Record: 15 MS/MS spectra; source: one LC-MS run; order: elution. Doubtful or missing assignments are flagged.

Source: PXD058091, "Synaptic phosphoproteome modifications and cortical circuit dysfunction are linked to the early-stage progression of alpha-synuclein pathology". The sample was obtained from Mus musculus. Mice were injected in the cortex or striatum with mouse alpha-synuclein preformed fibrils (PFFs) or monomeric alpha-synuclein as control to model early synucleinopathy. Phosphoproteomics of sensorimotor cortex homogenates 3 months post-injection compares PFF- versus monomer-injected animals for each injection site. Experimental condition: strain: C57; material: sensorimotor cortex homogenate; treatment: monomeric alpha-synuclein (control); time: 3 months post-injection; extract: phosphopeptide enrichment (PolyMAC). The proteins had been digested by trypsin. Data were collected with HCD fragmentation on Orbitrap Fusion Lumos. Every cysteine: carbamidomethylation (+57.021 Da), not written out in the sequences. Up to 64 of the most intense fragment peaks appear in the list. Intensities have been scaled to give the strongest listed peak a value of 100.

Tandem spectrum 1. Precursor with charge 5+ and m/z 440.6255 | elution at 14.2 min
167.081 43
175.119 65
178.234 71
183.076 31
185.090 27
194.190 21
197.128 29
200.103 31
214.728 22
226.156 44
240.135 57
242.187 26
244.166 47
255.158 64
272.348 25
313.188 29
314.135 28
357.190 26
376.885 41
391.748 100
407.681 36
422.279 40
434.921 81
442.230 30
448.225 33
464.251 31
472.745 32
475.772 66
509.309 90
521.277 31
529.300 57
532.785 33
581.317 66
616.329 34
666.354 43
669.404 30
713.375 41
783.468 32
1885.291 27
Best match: AQGQIRS(+79.97)PTKTHTPSPTSPK (0.65); else AQGQIRSPTKTHT(+79.97)PSPTSPK (0.10); else AQGQIRSPT(+79.97)KTHTPSPTSPK (0.05); else AQGQIRSPTKT(+79.97)HTPSPTSPK (0.05)
Species: Mus musculus
Annotation under the best match:
183.08: b2-NH3
200.10: b2
226.16: y2-H2O
244.17: y2
313.19: y3-H2O
357.19: y7^2
529.30: y5
616.33: y6
713.38: y7

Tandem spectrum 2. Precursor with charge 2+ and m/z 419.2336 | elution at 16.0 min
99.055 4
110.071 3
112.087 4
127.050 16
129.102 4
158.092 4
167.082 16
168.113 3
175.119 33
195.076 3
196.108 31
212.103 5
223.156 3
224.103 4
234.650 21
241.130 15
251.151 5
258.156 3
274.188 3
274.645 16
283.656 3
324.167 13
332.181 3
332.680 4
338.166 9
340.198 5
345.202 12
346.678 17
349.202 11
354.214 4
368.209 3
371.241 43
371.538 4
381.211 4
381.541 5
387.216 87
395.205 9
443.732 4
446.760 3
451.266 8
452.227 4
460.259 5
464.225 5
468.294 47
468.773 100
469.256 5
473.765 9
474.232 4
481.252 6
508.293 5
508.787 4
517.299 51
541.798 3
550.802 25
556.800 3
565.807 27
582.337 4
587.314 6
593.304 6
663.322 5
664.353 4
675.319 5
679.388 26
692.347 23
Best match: LHISPDR (0.25)
Annotation:
110.07: Imm-H
112.09: Imm-R-NH3
158.09: y1-NH3
175.12: y1
223.16: a2
251.15: b2
332.18: b6^2
451.27: b4
474.23: y4
587.31: y5

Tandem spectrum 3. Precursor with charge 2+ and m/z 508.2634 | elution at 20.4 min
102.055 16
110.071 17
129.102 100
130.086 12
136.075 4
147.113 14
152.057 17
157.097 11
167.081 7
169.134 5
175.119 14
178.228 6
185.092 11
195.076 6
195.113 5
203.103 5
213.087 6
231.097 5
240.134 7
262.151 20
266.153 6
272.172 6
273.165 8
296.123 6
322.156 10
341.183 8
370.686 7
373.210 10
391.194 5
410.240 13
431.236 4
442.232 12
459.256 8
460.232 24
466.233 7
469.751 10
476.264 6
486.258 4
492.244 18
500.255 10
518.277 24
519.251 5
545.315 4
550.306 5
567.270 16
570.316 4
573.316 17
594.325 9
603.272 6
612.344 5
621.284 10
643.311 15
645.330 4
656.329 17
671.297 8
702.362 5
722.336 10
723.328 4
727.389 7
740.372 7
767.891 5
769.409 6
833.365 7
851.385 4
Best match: EAQARSPEK (0.35)
Annotation:
102.06: a1
129.10: y1-H2O
130.09: y1-NH3
147.11: y1
322.16: b6^2
370.69: b7^2
373.21: y3
442.23: y4-H2O
460.23: y4
643.31: b6
723.33: b7-NH3
740.37: b7
851.39: b8-H2O

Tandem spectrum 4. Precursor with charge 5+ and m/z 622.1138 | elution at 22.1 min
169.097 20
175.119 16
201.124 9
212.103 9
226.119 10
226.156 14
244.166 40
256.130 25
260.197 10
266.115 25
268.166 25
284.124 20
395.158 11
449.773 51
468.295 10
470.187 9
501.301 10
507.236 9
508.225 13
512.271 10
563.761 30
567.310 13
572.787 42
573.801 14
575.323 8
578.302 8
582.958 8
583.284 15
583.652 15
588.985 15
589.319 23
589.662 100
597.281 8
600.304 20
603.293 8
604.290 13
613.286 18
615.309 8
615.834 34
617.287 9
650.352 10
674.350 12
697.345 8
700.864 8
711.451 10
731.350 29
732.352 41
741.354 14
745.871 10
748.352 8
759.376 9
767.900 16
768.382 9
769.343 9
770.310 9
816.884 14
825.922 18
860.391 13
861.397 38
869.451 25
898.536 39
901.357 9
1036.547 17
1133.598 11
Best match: no reliable match

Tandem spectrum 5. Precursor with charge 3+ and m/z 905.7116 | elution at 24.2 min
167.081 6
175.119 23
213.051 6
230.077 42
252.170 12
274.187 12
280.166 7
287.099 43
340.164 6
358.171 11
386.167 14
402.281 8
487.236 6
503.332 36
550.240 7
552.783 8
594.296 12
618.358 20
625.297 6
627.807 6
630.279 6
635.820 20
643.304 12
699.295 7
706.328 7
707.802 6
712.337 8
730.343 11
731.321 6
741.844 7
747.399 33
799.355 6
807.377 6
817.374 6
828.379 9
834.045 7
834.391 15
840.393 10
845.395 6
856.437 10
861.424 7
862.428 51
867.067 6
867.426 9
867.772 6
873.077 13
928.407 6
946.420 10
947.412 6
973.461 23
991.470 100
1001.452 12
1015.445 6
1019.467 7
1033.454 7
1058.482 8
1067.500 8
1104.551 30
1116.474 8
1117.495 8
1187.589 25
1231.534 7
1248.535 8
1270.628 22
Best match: not identified

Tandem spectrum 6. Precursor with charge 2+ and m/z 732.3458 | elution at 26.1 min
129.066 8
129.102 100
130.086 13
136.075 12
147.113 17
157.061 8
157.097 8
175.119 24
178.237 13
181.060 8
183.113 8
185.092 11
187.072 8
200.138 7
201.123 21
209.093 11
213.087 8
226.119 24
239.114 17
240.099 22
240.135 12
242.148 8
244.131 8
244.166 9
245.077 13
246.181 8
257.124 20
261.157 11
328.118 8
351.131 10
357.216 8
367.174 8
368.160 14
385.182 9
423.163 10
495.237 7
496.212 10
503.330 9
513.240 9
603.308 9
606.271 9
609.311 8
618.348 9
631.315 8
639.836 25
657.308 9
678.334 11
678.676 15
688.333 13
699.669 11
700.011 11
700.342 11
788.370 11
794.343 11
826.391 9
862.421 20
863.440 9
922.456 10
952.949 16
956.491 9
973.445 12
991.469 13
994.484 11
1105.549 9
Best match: unknown

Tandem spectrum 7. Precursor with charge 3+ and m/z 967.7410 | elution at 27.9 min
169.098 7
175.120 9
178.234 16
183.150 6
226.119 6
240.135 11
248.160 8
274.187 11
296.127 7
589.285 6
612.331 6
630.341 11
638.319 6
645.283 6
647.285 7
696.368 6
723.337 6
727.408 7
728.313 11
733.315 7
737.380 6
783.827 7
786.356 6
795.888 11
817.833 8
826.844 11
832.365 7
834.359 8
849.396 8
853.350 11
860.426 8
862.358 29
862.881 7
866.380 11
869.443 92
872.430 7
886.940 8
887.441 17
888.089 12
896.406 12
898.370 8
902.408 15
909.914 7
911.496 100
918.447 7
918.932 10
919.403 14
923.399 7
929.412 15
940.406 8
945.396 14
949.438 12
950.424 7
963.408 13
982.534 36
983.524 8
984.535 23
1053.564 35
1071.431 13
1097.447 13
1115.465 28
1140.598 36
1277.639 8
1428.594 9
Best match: SRDESASETS(+79.97)T(+79.97)PSEHSAAPSPQVEVR (0.60); else SRDESASETST(+79.97)PS(+79.97)EHSAAPSPQVEVR (0.10); else SRDESASET(+79.97)ST(+79.97)PSEHSAAPSPQVEVR (0.05); else SRDESASETS(+79.97)TPS(+79.97)EHSAAPSPQVEVR (0.05)
Species: Mus musculus
Annotation under the best match:
175.12: y1
240.14: int AAP
274.19: y2
638.32: int PSPQVE
727.41: y6
733.32: b7
795.89: y15^2
834.36: a8
862.36: b8
911.50: y8
945.40: b9-H2O
963.41: b9
982.53: y9
1053.56: y10
1140.60: y11
1277.64: y12

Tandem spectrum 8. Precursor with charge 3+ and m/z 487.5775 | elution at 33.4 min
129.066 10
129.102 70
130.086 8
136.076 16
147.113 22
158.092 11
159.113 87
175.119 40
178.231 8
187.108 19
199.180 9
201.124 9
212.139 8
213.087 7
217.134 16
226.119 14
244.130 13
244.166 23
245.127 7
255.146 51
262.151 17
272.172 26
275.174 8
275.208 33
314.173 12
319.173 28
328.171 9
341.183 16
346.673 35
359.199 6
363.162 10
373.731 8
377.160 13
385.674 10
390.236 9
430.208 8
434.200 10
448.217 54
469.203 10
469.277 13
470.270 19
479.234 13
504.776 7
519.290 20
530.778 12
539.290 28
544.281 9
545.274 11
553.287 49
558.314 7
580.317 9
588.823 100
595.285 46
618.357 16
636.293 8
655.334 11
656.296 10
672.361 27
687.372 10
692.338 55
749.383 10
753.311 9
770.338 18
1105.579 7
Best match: SVVS(+79.97)FDKVKESR (0.99)
PTMs: phosphorylation on S4; Explained intensity: 28%; Bonds covered: 7 of 11; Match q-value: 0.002; Species: Mus musculus
Annotation:
158.09: y1-NH3
159.11: a2
175.12: y1
187.11: b2
245.13: y2-NH3
262.15: y2
373.73: y6^2
504.78: y8^2
519.29: y4
539.29: y9-H3PO4^2
588.82: y10-H3PO4^2
618.36: y5

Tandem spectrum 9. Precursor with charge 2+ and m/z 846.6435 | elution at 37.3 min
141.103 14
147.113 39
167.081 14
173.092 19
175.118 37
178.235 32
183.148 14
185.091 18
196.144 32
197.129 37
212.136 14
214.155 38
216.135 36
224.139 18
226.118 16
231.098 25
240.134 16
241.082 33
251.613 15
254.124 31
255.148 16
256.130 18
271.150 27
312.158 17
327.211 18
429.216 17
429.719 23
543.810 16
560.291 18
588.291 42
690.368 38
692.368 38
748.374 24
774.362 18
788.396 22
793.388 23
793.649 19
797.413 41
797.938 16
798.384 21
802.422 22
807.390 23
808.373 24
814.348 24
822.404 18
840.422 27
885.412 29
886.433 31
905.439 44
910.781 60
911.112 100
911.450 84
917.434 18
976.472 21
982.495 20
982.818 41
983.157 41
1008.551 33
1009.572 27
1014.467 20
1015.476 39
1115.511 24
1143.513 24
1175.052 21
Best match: unidentified

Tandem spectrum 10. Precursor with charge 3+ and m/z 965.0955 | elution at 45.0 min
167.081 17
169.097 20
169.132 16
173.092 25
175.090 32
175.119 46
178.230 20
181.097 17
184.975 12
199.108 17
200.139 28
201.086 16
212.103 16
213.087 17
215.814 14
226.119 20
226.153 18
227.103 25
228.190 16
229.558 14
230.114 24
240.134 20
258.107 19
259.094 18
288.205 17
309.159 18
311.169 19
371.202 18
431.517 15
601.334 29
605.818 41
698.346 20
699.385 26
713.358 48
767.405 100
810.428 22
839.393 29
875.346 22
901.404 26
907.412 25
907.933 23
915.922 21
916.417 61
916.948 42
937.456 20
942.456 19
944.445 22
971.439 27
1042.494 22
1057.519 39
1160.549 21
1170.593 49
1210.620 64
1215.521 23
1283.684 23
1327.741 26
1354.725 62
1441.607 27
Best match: unidentified

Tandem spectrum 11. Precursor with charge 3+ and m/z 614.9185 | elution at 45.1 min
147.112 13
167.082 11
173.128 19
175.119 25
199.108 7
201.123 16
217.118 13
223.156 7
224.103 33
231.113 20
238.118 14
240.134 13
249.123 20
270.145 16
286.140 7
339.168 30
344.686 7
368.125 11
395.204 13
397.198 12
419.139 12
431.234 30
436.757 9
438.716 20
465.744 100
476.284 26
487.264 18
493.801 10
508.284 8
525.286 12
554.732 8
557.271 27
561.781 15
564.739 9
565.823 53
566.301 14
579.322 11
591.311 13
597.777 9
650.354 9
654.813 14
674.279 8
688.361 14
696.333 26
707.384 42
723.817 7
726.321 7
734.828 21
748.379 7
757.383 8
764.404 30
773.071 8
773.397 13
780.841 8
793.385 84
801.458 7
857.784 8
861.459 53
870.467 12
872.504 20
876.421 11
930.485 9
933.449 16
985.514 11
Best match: EFCADHDIS(+79.97)PDTSLR (0.99)
PTMs: phosphorylation on S9; Explained intensity: 16%; Bonds covered: 4 of 14; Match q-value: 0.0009; Species: Mus musculus
Annotation:
175.12: y1
249.12: a2
344.69: y6^2
419.14: b3-H2O
476.28: y4
561.78: y10-H3PO4^2
591.31: y5
654.81: y12-H3PO4^2
688.36: y6
734.83: y13-H3PO4^2
757.38: y7-H3PO4
870.47: y8-H3PO4

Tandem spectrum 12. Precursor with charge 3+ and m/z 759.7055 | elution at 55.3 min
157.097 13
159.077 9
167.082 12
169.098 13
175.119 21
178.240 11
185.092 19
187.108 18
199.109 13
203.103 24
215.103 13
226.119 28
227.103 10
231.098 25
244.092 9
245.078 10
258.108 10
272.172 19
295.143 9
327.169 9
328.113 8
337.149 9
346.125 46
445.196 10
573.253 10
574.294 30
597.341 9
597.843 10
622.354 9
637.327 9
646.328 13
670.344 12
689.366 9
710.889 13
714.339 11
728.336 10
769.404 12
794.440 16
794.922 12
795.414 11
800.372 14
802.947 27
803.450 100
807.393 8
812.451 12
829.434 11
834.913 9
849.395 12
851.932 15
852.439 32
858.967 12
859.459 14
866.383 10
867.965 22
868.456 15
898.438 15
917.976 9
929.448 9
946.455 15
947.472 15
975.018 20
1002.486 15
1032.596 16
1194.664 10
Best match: unassigned

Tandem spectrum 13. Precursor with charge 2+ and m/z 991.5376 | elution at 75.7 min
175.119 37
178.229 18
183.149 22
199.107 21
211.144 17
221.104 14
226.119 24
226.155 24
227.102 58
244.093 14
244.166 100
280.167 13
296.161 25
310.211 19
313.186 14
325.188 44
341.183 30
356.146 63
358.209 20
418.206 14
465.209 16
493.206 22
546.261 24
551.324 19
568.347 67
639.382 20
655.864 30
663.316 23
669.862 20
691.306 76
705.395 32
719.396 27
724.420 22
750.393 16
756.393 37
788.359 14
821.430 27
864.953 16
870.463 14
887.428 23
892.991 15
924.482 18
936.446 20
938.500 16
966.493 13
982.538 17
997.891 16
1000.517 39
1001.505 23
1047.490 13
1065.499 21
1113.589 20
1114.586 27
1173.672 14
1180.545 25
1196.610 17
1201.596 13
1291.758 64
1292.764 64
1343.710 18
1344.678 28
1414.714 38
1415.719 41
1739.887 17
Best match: none found

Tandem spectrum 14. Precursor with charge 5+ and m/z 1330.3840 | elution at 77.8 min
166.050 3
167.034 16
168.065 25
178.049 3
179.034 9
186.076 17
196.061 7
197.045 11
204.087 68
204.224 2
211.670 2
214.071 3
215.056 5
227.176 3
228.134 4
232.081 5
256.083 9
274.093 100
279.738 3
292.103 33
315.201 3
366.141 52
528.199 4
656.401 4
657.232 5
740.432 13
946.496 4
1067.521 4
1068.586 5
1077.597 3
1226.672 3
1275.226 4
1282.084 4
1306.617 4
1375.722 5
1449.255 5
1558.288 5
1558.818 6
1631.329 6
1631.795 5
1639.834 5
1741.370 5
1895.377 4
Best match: no peptide assigned

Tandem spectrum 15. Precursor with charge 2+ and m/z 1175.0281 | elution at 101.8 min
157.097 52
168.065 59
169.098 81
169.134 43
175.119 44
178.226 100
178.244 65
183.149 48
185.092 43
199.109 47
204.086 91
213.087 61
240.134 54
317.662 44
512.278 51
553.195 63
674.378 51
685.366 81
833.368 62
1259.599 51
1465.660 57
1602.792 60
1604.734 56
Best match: unidentified